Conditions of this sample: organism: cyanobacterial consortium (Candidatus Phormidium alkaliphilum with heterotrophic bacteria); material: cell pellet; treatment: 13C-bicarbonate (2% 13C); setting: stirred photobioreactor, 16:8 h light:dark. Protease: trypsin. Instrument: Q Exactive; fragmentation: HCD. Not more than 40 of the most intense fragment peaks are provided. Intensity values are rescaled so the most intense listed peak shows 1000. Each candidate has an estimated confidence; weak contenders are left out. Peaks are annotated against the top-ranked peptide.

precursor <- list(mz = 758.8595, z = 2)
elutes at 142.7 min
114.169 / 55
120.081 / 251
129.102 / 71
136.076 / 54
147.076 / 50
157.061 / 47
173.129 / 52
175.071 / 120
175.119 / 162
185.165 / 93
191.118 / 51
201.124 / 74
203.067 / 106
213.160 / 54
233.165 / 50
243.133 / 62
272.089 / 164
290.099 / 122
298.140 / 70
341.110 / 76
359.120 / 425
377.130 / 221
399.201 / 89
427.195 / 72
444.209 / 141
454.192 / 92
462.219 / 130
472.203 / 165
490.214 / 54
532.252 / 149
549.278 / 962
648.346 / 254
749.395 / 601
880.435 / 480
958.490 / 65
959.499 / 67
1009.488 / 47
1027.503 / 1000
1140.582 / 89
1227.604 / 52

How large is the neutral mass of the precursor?
1515.704 Da, i.e. (m/z − 1.00728) × 2.

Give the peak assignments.
m/z 1027.503: y(8)
m/z 549.278: y(4)
m/z 749.395: y(6)
m/z 880.435: y(7)
m/z 359.120: b(4)-18
m/z 648.346: y(5)
m/z 120.081: immonium F
m/z 377.130: b(4)
m/z 472.203: b(5)-18
m/z 272.089: b(3)-18
m/z 175.119: y(1)
m/z 532.252: y(4)-17
m/z 462.219: a(5)
m/z 290.099: b(3)
m/z 175.071: b(2)
m/z 203.067: int(SD)
m/z 1140.582: y(9)
m/z 201.124: int(SI)
m/z 490.214: b(5)
m/z 136.076: immonium Y
m/z 173.129: int(SI-28)
m/z 147.076: a(2)
m/z 157.061: b(2)-18
m/z 1009.488: y(8)-18

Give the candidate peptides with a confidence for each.
- SSDSIFMTVPYNR (prob. 99%)

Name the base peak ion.
You are looking at y(8) at m/z 1027.503, which corresponds to the last 8 residues (FMTVPYNR), charge 1+.

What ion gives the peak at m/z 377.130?
mz=377.130; ion=b(4); description=the first 4 residues (SSDS), charge 1+